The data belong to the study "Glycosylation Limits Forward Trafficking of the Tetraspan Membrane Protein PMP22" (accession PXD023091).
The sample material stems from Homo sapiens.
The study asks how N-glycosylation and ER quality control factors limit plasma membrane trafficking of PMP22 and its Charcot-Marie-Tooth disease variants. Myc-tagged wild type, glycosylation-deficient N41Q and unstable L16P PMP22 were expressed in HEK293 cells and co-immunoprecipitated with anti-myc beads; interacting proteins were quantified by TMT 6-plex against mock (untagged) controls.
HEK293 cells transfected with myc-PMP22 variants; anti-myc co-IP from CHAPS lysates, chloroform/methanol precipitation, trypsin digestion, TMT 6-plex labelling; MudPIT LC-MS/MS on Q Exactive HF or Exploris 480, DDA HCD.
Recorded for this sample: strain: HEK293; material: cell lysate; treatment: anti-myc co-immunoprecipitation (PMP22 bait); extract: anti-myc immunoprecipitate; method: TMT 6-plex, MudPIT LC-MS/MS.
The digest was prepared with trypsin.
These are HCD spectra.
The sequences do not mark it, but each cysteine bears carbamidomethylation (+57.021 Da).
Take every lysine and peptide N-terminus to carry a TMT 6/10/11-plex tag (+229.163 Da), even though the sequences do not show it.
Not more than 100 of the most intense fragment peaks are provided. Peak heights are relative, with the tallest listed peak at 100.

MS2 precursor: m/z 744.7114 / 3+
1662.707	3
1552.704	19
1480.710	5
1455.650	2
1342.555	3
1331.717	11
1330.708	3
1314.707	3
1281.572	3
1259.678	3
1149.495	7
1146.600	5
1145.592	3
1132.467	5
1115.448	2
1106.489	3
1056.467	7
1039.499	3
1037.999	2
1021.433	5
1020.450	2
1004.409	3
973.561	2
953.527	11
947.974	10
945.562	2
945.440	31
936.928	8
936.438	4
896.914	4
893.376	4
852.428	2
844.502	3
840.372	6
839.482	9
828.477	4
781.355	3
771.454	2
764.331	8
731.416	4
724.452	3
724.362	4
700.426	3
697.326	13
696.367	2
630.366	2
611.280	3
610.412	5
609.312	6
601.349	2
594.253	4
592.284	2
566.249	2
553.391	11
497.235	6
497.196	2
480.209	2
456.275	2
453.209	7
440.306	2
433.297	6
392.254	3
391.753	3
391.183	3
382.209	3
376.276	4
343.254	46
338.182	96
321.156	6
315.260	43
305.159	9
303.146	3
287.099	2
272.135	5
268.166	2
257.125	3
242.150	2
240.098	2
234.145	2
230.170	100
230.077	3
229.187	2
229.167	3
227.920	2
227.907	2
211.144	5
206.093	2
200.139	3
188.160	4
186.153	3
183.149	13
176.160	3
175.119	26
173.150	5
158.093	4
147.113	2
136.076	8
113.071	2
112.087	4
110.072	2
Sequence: IPLGNDNIQQEGDRDYR
ID confidence: 0.99
Elemental formula: C91[13C]4H151N28[15N]O33
Calculated monoisotopic mass: 2231.1134 Da
Mass error: -0.4 ppm
Backbone bonds with an ion: 12 of 16
Organism: Homo sapiens
Neutral mass: 2231.112 Da
Order not fixed by the main ion series: I8-E11, G12-D13
Interpreted peaks: 112.087 imm(R-NH3); 136.076 imm(Y); 158.093 y1-NH3; 175.119 y1; 183.149 internal PL-CO; 211.144 internal PL; 230.077 internal ND; 230.170 whole tag; 242.150 internal IQ; 257.125 internal QQ; 268.166 internal PLG; 272.135 internal DR; 287.099 internal GND; 305.159 y4(2+); 315.260 a1; 321.156 y2-NH3; 338.182 y2; 343.254 b1; 382.209 internal PLGN; 391.183 y6(2+); 440.306 b2; 453.209 y3; 497.235 internal PLGND; 553.391 b3; 592.284 y4-NH3; 609.312 y4; 610.412 b4; 611.280 internal PLGNDN; 697.326 y11(2+); 724.452 b5; 764.331 y6-NH3; 781.355 y6; 839.482 b6; 840.372 y14(2+); 893.376 y7-NH3; 896.914 y15(2+); 936.438 y16-H2O(2+); 936.928 y16-NH3(2+); 945.440 y16(2+); 947.974 b15(2+); 953.527 b7; 1020.450 y8-H2O; 1021.433 y8-NH3; 1149.495 y9-NH3; 1662.707 y14-NH3